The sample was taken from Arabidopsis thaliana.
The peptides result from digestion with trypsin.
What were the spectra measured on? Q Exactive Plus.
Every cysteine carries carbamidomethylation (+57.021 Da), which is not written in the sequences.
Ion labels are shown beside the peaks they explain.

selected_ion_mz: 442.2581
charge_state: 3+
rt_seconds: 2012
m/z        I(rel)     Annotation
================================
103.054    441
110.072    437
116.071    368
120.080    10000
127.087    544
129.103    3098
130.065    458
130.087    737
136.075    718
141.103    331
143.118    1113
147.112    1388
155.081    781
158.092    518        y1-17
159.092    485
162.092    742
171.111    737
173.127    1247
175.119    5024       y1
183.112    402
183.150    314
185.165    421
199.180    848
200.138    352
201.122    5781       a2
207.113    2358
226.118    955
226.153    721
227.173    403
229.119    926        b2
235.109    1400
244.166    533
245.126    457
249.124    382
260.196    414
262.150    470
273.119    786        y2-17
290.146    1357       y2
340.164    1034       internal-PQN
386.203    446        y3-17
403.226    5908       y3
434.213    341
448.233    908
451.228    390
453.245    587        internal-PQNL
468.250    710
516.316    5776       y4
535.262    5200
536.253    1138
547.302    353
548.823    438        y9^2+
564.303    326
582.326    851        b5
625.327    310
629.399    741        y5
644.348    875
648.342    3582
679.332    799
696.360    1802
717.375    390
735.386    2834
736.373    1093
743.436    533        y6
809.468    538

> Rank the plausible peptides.
DLKPQNLLIDR, probability 99%

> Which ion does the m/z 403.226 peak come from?
The peak at m/z 403.226 comes from y3, that is, the last 3 residues (IDR), charge 1+.

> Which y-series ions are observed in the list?
y1, y2, y3, y4, y5, y6 and y9.